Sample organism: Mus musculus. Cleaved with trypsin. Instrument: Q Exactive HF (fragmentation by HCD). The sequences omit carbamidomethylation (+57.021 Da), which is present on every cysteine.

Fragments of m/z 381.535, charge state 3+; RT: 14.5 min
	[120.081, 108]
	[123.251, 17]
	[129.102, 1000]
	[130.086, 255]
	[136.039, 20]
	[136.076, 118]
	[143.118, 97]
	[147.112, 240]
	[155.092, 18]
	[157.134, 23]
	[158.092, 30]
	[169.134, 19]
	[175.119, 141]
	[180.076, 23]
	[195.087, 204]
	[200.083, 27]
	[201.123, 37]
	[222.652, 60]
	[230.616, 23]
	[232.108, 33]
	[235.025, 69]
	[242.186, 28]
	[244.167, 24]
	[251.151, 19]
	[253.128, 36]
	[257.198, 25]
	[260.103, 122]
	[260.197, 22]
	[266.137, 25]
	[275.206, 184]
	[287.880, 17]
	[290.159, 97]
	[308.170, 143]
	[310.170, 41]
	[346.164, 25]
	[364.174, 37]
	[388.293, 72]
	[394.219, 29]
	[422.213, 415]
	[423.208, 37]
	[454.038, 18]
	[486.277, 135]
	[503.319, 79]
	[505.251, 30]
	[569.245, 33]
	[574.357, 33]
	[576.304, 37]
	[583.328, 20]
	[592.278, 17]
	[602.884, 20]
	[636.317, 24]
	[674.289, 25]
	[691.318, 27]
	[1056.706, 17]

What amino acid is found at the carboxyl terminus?
Lysine, i.e. K.

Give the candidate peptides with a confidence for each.
HGINM[+15.9949]ADIKK [99%]

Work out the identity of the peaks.
129.102 y1-H2O
130.086 y1-NH3
147.112 y1
195.087 b2
257.198 y2-H2O
275.206 y2
290.159 b3-H2O
308.170 b3
388.293 y3
394.219 a4
422.213 b4
503.319 y4
505.251 b5-CH4SO
569.245 b5
574.357 y5

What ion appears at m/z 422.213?
The ion b4 accounts for m/z 422.213: the first 4 residues (HGIN), charge 1+.

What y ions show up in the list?
y1, y2, y3, y4 and y5.

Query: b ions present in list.
b2, b3, b4 and b5.